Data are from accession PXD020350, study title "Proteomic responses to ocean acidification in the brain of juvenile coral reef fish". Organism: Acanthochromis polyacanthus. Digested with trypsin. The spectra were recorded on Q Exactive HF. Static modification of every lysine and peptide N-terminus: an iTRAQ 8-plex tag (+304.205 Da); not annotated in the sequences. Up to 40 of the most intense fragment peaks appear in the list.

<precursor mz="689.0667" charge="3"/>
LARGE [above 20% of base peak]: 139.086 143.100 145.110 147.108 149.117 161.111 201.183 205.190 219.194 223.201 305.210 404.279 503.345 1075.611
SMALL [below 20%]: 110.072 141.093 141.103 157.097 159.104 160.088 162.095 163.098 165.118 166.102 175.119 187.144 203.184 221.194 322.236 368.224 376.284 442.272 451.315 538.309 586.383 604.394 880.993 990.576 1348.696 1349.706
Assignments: y1 = 451.315, y6 = 1075.611, y6²⁺ = 538.309, y9 = 1348.696, b1 = 404.279, b2 = 503.345, b3 = 604.394, b7 = 990.576, b3-H2O = 586.383, a1 = 376.284, whole tag = 305.210, y9+i = 1349.706
Top candidate: VVTISGEPEQNRK
ID confidence: 99%
Elemental formula: C75[13C]14H153N25[15N]2O28; Share of listed intensity explained: 31%; Backbone bonds with an ion: 6 of 12; Measured neutral mass: 2064.178 Da